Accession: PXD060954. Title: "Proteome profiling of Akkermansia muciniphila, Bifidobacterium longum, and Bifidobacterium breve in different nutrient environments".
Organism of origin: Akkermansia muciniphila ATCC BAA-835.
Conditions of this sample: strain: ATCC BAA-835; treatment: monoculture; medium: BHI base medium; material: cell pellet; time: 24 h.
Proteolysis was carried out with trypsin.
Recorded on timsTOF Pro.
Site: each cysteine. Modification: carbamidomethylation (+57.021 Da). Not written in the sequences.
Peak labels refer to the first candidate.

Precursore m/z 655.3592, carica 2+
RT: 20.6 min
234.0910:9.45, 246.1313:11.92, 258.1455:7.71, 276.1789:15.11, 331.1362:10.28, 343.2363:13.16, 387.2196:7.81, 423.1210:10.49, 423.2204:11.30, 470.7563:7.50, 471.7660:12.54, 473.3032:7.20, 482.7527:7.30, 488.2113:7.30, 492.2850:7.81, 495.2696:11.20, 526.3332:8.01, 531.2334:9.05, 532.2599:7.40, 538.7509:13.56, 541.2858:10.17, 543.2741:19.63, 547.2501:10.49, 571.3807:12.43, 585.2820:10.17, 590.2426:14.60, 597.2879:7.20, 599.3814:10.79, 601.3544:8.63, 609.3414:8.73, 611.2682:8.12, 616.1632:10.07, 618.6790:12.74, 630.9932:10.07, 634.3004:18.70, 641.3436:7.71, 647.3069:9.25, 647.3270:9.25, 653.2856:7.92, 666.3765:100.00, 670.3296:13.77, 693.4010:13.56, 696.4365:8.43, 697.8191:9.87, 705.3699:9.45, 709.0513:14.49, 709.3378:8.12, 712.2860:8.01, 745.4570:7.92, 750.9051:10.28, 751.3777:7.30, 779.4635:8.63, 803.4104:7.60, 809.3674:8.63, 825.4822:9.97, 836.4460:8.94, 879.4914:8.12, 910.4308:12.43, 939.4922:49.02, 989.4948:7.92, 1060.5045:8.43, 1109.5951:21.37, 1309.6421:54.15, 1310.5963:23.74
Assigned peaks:
258.1455  b(3)
423.2204  internal-LPPD
666.3765  y(6)
779.4635  y(7)
939.4922  y(8)
1109.5951  y(10)
Peptide call: TVGLCLPPDPLK
Match confidence: highly likely, 90%
Other possibilities: n/a
Mods: only the fixed ones
Calculated monoisotopic mass: 1308.7112 Da
Neutral mass: 1308.704 Da
Order not shown by the fragments: T1-V2, P7-K12